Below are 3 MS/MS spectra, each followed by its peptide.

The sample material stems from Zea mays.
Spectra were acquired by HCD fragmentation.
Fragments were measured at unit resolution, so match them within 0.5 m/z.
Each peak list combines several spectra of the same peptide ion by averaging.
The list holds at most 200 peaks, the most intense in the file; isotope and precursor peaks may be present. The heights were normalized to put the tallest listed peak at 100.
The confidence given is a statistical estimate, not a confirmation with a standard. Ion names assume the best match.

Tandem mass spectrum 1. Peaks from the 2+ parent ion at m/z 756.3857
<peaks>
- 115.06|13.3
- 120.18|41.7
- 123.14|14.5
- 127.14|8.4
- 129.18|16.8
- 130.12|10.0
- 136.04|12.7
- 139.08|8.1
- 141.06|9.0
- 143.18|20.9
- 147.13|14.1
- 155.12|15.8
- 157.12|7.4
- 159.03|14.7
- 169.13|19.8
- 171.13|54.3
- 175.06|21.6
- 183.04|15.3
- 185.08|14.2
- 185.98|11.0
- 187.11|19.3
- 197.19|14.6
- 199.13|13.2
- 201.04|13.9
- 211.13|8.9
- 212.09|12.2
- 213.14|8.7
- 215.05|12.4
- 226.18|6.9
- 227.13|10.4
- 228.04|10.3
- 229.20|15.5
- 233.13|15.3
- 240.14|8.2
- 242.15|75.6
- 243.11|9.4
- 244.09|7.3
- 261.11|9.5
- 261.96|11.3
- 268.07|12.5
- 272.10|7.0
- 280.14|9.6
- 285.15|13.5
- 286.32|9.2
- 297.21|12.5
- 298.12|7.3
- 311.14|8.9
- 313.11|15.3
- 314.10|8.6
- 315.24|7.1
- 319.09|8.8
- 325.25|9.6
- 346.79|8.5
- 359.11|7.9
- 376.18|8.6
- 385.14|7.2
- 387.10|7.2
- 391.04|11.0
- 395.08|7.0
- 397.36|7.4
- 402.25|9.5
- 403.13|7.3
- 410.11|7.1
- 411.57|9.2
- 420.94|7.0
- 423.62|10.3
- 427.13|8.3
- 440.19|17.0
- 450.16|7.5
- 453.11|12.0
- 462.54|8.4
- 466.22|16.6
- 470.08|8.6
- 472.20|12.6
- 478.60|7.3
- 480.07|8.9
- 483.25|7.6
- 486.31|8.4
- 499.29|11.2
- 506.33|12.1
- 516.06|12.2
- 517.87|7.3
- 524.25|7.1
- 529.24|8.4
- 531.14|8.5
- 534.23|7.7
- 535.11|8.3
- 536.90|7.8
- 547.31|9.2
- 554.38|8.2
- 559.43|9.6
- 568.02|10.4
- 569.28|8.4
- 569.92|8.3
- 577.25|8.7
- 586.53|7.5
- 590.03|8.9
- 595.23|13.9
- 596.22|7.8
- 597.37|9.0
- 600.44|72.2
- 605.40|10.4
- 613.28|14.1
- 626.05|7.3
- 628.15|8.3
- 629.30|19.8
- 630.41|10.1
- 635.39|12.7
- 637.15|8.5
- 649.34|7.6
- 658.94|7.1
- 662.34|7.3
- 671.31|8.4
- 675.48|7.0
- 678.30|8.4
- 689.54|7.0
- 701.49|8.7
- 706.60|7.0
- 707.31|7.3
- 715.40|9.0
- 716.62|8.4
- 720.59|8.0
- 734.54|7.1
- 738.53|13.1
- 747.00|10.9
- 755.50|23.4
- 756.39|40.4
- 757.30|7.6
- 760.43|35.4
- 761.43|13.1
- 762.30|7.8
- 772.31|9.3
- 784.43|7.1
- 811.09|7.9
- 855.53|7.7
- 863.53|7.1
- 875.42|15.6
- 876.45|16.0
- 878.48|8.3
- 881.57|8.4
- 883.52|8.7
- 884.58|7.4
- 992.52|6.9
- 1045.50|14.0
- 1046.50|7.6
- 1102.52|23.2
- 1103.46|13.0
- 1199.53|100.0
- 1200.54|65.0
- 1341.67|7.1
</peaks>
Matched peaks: 175.06 is y1 | 319.09 is y3 | 466.22 is y4 | 613.28 is y5 | 760.43 is y6 | 875.42 is y7 | 1045.50 is y9 | 1102.52 is y10 | 1199.53 is y11 | 600.44 is y11 2+ | 1341.67 is y13 | 671.31 is y13 2+ | 171.13 is b2 | 242.15 is b3 | 313.11 is b4 | 410.11 is b5 | 524.25 is b7 | 1046.50 is b11 | 157.12 is y1-H2O | 143.18 is a2 | 285.15 is a4 | 120.18 is imm F | 761.43 is y6 13C | 1103.46 is y10 13C | 1200.54 is y11 13C
Matches: {"VAAAPGGLDFFFGSR": "99%"}
Residues whose order the peaks leave open: V1-A2, G13-S14

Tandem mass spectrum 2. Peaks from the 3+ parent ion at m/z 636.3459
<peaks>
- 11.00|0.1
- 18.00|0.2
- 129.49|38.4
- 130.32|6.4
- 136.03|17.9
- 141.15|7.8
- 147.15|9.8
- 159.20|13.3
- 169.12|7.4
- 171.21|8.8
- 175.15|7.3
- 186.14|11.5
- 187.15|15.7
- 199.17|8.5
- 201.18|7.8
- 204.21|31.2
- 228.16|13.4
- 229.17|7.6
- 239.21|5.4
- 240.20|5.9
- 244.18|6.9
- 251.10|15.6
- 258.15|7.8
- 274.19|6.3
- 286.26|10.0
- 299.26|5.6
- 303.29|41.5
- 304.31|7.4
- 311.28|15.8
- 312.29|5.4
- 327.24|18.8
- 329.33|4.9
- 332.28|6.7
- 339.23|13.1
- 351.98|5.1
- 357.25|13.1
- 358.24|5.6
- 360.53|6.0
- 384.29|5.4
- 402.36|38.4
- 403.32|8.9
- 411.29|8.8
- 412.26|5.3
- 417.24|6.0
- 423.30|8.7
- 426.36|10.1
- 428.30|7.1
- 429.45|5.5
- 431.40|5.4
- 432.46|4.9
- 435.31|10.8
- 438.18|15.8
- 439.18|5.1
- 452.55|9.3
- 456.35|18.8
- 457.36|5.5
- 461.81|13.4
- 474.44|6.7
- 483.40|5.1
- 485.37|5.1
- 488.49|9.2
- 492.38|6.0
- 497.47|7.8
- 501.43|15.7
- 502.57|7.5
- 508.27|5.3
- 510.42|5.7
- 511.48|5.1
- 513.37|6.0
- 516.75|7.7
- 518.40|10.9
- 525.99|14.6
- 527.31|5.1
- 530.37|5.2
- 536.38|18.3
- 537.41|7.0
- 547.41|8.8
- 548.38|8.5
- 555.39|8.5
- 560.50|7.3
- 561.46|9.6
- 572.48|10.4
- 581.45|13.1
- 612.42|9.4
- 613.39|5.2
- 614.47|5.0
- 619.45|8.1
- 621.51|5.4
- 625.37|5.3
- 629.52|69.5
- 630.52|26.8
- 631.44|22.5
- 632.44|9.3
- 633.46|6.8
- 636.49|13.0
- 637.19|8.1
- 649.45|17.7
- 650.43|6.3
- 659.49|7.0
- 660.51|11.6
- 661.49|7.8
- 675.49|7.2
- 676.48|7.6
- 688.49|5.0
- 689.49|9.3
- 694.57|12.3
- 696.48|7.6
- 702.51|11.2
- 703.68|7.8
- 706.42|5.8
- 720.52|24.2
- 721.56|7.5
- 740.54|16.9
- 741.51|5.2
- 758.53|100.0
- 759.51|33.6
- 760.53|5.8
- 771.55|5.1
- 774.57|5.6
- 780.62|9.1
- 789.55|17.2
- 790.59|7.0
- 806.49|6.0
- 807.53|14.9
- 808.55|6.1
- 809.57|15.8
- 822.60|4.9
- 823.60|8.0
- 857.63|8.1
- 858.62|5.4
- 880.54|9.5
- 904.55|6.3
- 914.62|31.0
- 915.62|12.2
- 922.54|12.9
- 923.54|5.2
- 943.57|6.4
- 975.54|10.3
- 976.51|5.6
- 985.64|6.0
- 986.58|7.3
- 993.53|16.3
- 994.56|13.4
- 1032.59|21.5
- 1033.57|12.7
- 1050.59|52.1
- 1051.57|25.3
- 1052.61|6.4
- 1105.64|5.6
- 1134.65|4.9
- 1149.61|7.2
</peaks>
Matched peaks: 147.15 is y1 | 204.21 is y2 | 303.29 is y3 | 402.36 is y4 | 501.43 is y5 | 572.48 is y6 | 629.52 is y7 | 758.53 is y8 | 857.63 is y9 | 914.62 is y10 | 985.64 is y11 | 199.17 is b2 | 435.31 is b4 | 536.38 is b5 | 649.45 is b6 | 720.52 is b7 | 807.53 is b8 | 922.54 is b9 | 461.81 is b9 2+ | 993.53 is b10 | 497.47 is b10 2+ | 1050.59 is b11 | 525.99 is b11 2+ | 1149.61 is b12 | 187.15 is y2-NH3 | 286.26 is y3-NH3 | 384.29 is y4-H2O | 483.40 is y5-H2O | 555.39 is y6-NH3 | 612.42 is y7-NH3 | 740.54 is y8-H2O | 702.51 is b7-H2O | 789.55 is b8-H2O | 904.55 is b9-H2O | 975.54 is b10-H2O | 488.49 is b10-H2O 2+ | 1032.59 is b11-H2O | 171.21 is a2 | 403.32 is y4 13C | 537.41 is b5 13C | 630.52 is y7 13C | 650.43 is b6 13C | 721.56 is b7 13C | 759.51 is y8 13C | 790.59 is b8-H2O 13C | 808.55 is b8 13C | 858.62 is y9 13C | 915.62 is y10 13C | 923.54 is b9 13C | 1033.57 is b11-H2O 13C | 1051.57 is b11 13C
Matches: {"TPVHTIASN[+0.9840]AGVEGAVVVGK": "99%"}
Residues whose order the peaks leave open: T1-P2, V3-H4

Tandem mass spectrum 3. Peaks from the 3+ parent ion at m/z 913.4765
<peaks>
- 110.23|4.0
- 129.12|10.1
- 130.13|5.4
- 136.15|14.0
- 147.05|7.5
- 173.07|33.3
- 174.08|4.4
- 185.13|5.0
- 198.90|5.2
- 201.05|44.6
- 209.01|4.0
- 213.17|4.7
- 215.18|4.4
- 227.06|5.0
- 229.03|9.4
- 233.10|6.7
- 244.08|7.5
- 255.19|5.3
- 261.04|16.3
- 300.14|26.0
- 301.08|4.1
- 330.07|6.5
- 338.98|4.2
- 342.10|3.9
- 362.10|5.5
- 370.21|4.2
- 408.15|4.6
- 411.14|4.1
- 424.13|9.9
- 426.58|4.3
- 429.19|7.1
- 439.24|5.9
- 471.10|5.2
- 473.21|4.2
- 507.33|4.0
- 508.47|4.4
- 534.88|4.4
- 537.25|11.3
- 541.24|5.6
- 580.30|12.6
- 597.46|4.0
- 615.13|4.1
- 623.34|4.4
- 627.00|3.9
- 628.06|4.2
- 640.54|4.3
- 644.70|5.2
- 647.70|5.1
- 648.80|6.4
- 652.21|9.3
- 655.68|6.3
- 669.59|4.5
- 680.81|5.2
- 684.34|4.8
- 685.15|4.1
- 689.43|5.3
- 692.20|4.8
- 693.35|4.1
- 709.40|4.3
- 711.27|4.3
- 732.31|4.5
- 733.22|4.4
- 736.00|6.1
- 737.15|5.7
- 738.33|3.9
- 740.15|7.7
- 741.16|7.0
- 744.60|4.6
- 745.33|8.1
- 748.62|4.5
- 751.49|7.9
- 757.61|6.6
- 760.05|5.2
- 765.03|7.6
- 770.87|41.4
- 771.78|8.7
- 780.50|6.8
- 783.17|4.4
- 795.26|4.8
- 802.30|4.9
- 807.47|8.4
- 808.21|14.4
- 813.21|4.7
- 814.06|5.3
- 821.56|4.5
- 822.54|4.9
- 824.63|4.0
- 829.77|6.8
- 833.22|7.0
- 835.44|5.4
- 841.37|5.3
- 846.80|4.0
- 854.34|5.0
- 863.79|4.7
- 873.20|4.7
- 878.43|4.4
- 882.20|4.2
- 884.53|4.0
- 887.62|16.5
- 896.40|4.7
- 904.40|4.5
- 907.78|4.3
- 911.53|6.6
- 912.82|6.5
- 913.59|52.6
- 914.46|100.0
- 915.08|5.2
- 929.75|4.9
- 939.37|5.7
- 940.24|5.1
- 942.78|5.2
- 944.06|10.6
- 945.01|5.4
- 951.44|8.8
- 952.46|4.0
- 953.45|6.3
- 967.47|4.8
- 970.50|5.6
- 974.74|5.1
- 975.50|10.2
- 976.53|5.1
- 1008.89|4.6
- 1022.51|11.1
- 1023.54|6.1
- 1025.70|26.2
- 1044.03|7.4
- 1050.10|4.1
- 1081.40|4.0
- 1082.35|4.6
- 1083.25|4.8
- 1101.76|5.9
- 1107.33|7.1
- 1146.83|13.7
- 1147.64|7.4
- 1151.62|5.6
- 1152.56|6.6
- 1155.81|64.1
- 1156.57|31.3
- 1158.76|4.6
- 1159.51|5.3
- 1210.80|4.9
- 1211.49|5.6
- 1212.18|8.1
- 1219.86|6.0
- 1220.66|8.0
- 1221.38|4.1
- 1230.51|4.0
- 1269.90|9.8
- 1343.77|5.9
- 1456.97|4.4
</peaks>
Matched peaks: 147.05 is y1 | 261.04 is y2 | 424.13 is y3 | 537.25 is y4 | 652.21 is y5 | 751.49 is y6 | 951.44 is y8 | 1022.51 is y9 | 1159.51 is y10 | 580.30 is y10 2+ | 1230.51 is y11 | 1343.77 is y12 | 939.37 is y17 2+ | 975.50 is y18 2+ | 1025.70 is y19 2+ | 1107.33 is y20 2+ | 1155.81 is y21 2+ | 770.87 is y21 3+ | 1269.90 is y23 2+ | 201.05 is b2 | 300.14 is b3 | 429.19 is b4 | 1044.03 is b20 2+ | 1101.76 is b21 2+ | 244.08 is y2-NH3 | 411.14 is b4-H2O | 173.07 is a2 | 136.15 is imm Y | 952.46 is y8 13C | 1023.54 is y9 13C
Matches: {"SLVEPYTAGHNILLAHAEAVDLYNK": "99%"}
Residues whose order the peaks leave open: S1-L2, G9-L13, E18-A19